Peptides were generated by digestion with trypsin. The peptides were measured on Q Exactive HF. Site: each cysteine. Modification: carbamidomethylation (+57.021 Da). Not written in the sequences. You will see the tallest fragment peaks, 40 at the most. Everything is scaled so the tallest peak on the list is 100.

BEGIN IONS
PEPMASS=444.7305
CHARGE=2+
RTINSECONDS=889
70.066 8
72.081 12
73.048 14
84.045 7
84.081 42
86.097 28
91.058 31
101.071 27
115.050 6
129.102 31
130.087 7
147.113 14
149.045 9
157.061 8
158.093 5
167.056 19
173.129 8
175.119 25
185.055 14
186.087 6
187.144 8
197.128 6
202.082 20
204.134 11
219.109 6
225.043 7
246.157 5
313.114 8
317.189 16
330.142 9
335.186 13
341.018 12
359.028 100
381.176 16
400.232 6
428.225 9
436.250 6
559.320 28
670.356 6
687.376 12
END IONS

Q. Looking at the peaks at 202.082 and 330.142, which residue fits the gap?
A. Difference 128.060, in line with glutamine (Q) (residue mass 128.059).

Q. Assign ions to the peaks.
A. y1 +R (175.119), y2 +A (246.157), y3 +A (317.189), y5 +IE (559.320), y6 +Q (687.376), b2 +SN (202.082), b3 +Q (330.142), y1-17 (158.093), y4-18 (428.225), y6-17 (670.356), y6-18(2+) (335.186), b2-17 (185.055), b3-17 (313.114), imm. E-18 (84.045), imm. L/I (86.097), imm. Q (101.071)

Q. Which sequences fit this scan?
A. SNQIEAAR [firm, 99%]

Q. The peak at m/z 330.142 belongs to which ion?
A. m/z 330.142 represents b3, namely the first 3 residues (SNQ), charge 1+.

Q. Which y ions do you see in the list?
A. y1, y2, y3, y5 and y6.